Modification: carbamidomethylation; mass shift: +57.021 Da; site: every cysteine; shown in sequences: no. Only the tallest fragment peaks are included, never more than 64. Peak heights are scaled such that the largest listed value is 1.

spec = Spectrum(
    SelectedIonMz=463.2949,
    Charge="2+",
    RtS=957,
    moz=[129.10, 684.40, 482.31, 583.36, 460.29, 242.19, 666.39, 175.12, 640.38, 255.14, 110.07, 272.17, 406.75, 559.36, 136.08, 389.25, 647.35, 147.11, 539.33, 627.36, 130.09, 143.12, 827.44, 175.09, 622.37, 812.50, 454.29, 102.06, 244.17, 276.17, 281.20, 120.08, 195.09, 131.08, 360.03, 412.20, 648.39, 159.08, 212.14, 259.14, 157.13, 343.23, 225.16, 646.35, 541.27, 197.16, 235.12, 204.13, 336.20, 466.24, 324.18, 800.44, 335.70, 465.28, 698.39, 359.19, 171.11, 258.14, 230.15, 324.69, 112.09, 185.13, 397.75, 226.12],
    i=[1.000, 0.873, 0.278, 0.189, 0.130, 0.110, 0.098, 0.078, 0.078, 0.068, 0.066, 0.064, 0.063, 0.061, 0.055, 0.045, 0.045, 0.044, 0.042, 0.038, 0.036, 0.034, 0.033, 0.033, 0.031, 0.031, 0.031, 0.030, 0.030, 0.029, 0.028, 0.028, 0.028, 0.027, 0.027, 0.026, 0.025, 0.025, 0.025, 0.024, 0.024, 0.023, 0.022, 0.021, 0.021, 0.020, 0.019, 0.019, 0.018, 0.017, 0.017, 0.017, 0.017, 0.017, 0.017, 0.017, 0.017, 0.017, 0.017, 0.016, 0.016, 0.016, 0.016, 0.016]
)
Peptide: LKTTPLPR, 99%
Modifications: none | Elemental formula: C42H76N12O11 | Calculated monoisotopic mass: 924.5757 Da | Precursor error: -0.4 ppm | Explained intensity: 45% | Bonds covered: 6 of 7 | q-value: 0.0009 | Protein match: Haloacid dehalogenase-like hydrolase domain-containing 5 (HDHD5, Q9BXW7) | Position in protein: 176-183 | Species: Homo sapiens | Precursor neutral mass: 924.575 Da | Residues the ladder does not order: P5-L6
Peak labels: y1 175.12, y2 272.17, y4 482.31, y5 583.36, y6 684.40, y7 812.50, y7^2+ 406.75, b2 242.19, b3 343.23, y2-17 255.14, y4-17 465.28, y6-18 666.39, y7-18^2+ 397.75, b2-17 225.16, prec-18^2+ 454.29, internal KT-18 212.14, internal KT 230.15, imm. R-17 112.09

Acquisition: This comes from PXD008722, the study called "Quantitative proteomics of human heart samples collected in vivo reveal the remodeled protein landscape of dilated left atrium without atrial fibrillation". The analysed material came from Homo sapiens. The sample: material: right atrium biopsy; clinical group: mitral valve regurgitation; fraction: 1. The peptides come from proteins digested with trypsin. Spectra from Q Exactive, fragmentation method HCD.